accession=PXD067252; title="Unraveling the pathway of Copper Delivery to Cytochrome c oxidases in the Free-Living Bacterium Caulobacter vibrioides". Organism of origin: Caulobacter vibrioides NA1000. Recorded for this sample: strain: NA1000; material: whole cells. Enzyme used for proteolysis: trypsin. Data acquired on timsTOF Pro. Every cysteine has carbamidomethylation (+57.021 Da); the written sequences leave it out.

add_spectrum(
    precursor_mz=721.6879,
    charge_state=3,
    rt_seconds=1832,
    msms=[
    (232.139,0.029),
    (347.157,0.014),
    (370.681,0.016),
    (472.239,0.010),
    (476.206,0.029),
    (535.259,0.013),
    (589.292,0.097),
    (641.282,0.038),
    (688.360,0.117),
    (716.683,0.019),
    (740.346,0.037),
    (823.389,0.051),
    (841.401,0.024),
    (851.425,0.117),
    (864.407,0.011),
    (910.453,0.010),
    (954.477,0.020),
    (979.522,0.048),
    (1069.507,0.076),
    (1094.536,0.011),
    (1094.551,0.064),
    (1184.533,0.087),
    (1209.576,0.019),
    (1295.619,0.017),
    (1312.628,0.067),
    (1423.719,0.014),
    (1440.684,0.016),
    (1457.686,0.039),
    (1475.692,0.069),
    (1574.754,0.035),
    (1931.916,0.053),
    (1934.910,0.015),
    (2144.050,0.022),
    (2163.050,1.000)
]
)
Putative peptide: MRHSEVTLDDKYVLEDGR
Match confidence: very strong
Formula: C91H147N27O32S | Intensity explained: 95% | Bonds covered: 11 of 17 | Taxon: Caulobacter vibrioides | Observed mass: 2162.042 Da
Peak annotations: 232.139 (y2), 476.206 (y4), 589.292 (y5), 688.360 (y6), 851.425 (y7), 979.522 (y8), 1094.551 (y9), 1209.576 (y10), 1423.719 (y12), 641.282 (b5), 740.346 (b6), 370.681 (b6 2+), 841.401 (b7), 954.477 (b8), 1069.507 (b9), 535.259 (b9 2+), 1184.533 (b10), 1312.628 (b11), 1475.692 (b12), 1574.754 (b13), 1931.916 (b16), 823.389 (b7-H2O), 1295.619 (b11-NH3), 1457.686 (b12-H2O), 2163.050 (precursor), 472.239 (int LDDK)